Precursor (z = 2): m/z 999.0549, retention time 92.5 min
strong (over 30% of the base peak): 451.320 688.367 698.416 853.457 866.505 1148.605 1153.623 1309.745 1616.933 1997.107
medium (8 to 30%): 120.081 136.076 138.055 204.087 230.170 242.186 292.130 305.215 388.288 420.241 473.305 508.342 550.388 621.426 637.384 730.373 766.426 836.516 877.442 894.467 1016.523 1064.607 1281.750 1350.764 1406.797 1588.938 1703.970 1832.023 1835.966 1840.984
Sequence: (tmtpro)-DYFFK(tmtpro)PPISQF - 0.99
Molecular formula: C86[13C]14H143N15[15N]4O23
Bond coverage: 8 of 10
Protein match: Adenylate cyclase type 9 (Adcy9, M0R5U4)
Position in protein: 759-769
Taxon: Rattus norvegicus
Cleavage: one end was not made by the enzyme
Explained peaks: 120.081 = imm. F | 136.076 = imm. Y | 305.215 = whole tag | 420.241 = b1 | 688.367 = y6 | 730.373 = b3 | 877.442 = b4 | 1281.750 = a5 | 1309.745 = b5 | 1406.797 = b6 | 1588.938 = a8 | 1616.933 = b8 | 1703.970 = b9 | 1832.023 = b10 | 1997.107 = precursor

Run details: organism=Rattus norvegicus. Sample conditions: material: hippocampus; time: young adult (8 weeks old at start); tmt mix: ethanol gavage and water gavage rats; fraction: 16. Digested with trypsin. Measurements were performed with Q Exactive HF as the instrument.